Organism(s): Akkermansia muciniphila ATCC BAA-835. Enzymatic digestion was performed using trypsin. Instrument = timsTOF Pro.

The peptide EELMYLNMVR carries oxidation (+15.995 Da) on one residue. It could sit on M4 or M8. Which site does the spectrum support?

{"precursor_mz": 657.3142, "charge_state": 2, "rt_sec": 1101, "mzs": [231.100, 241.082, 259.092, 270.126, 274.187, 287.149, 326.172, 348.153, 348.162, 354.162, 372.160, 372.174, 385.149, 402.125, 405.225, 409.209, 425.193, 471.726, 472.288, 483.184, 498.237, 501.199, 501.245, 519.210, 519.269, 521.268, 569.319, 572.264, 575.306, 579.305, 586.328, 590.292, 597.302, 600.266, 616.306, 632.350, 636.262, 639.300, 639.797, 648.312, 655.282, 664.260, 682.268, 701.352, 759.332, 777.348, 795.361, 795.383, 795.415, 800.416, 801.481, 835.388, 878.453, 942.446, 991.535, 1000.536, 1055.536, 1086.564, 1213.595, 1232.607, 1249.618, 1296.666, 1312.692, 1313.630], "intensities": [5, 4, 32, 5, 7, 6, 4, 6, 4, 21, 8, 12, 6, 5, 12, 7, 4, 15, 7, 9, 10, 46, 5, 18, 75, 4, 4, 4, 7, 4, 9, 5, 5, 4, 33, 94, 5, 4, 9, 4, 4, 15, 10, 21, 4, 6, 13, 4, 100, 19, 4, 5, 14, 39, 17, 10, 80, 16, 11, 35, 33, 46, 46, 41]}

y4 at 519.269, y5 at 632.350 and y6 at 795.415: consistent with M4, not with M8. Modified at M4: EELM[Oxidation]YLNMVR.

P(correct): 99%
Assignments:
* 795.415 = y6
* 632.350 = y5
* 1055.536 = y8
* 519.269 = y4
* 501.199 = b4-18
* 942.446 = y7
* 259.092 = b2
* 354.162 = b3-18
* 519.210 = b4
* 991.535 = y8-64
* 471.726 = y7(2+)
* 664.260 = b5-18
* 878.453 = y7-64
* 795.361 = b6
* 372.174 = b3
* 405.225 = y3
* 682.268 = b5
* 274.187 = y2
* 777.348 = b6-18
* 231.100 = a2
* 648.312 = precursor-18(2+)
* 241.082 = b2-18
Likely co-fragmented peptide: QWSLVDNPSLR, charge 2, m/z 657.84; its peaks: y4 472.288, y5 586.328, y6 701.352, y9 1000.536